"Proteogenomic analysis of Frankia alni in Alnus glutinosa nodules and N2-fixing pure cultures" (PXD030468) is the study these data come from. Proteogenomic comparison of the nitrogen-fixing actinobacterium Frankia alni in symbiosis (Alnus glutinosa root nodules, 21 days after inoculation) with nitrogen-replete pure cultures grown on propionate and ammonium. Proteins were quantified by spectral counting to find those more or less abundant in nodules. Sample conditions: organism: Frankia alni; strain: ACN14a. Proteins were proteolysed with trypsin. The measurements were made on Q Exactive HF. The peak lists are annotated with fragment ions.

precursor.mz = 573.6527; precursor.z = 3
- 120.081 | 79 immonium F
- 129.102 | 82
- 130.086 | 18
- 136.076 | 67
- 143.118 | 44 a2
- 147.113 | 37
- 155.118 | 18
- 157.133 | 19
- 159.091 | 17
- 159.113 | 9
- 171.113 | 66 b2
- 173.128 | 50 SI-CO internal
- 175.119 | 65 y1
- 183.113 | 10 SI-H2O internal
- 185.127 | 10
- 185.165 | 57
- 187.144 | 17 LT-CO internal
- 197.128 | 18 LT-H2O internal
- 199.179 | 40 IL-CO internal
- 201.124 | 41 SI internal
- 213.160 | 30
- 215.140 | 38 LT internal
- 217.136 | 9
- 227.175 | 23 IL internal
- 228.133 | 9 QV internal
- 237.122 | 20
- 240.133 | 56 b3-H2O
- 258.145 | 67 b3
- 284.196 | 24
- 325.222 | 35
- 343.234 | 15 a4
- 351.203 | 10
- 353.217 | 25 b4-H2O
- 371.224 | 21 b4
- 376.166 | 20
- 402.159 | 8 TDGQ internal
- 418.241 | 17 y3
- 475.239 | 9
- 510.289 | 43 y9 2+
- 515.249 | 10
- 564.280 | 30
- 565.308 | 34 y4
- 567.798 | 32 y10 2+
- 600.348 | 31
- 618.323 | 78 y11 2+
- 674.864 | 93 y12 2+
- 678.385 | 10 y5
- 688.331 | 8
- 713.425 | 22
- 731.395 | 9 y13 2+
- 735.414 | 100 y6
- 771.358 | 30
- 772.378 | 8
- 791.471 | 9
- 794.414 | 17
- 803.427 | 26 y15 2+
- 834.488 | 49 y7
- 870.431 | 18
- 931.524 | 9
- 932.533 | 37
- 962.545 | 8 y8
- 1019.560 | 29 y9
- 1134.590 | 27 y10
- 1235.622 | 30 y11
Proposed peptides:
1. LGSILTDGQVGIFKDR 99%
Elemental formula: C76H127N21O24
Calculated monoisotopic mass: 1717.9363 Da
Error: -0.0 ppm
Bonds covered: 14 of 15
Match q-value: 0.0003
Neutral mass: 1717.936 Da